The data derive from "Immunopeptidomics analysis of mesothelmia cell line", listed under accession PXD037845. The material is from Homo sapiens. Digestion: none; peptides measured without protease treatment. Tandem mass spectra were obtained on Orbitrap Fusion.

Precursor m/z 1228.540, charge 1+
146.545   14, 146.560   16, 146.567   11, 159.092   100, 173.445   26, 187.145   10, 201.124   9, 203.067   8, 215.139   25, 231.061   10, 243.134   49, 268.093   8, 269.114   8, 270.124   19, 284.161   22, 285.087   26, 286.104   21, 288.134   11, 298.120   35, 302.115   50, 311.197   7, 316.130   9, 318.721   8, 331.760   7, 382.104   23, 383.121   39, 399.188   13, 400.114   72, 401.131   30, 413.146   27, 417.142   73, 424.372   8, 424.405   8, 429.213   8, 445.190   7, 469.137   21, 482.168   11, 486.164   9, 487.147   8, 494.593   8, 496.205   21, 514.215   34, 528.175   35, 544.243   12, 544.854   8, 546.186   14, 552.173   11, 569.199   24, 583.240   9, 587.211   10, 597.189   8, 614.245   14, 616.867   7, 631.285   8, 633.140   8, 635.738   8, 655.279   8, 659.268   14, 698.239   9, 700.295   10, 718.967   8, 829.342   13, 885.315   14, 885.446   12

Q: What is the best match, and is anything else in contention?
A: LEWDDSTLSY - very strong

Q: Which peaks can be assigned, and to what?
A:
- W immonium, 159.092
- b2, 243.134
- a2, 215.139
- b5, 659.268
- b7-H2O, 829.342
- b4, 544.243
- b3, 429.213
- y2, 269.114

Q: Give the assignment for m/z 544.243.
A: m/z 544.243 is identified as b4, representing the first 4 residues (LEWD), charge 1+.